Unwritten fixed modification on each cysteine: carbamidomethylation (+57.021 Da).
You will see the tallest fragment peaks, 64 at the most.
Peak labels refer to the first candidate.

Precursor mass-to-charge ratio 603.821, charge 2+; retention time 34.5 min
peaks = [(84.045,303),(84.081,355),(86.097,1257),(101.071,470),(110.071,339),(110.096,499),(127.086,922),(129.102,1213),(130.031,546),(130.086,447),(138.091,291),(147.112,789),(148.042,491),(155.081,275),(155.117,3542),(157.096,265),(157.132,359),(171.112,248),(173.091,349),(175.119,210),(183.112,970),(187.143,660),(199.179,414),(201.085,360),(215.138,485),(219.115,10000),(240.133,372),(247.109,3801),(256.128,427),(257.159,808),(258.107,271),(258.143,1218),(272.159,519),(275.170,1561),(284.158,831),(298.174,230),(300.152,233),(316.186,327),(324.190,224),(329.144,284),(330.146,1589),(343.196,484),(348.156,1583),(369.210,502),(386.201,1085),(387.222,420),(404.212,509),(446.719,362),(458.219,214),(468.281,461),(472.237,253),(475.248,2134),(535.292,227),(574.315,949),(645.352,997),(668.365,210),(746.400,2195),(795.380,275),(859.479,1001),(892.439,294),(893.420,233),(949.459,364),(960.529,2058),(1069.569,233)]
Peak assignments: y1 +K 147.112; y2 +Q 275.170; y3 +E 404.212; y4 +A 475.248; y5 +V 574.315; y6 +A 645.352; y7 +T 746.400; y8 +I 859.479; y9 +T 960.529; b2 +M[Oxidation]V 247.109; b3 +T 348.156; y1-H2O 129.102; y1-NH3 130.086; y2-H2O 257.159; y2-NH3 258.143; y3-H2O 386.201; y4-NH3 458.219; b2-CH4SO 183.112; b3-CH4SO 284.158; b3-H2O 330.146; a2 219.115; TA-H2O internal 155.081; AV internal 171.112; TA internal 173.091; TI-CO internal 187.143; AE internal 201.085; TI internal 215.138; EQ internal 258.107; TAV internal 272.159; TIT-H2O internal 298.174; VAE internal 300.152; TIT internal 316.186; AEQ internal 329.144; TAVA internal 343.196; TITA internal 387.222; imm E-H2O 84.045; imm K-NH3 84.081; imm L/I 86.097; imm Q 101.071
Sequence: M[Oxidation]VTITAVAEQK
Conf.: 0.99
PTMs: oxidation on M1
Chemical formula: C51H91N13O18S
Monoisotopic mass: 1205.6326 Da
Backbone bonds with an ion: 9 of 10
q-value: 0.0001
Species: Nitrospira moscoviensis
Precursor neutral mass: 1205.627 Da

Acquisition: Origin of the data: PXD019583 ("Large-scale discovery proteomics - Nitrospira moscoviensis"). Sampled organism(s): Nitrospira moscoviensis. Experimental condition: run type: fraction series; strain: M-1; genome: NZ_CP011801.1; material: cells; medium: NOB mineral salts medium with nitrite; setting: membrane bioreactor, steady state; extract: soluble protein fraction, high pH reversed-phase fractionated; fraction: high pH fraction 4. Proteins were subjected to digestion with trypsin. Tandem mass spectra were obtained on Q Exactive.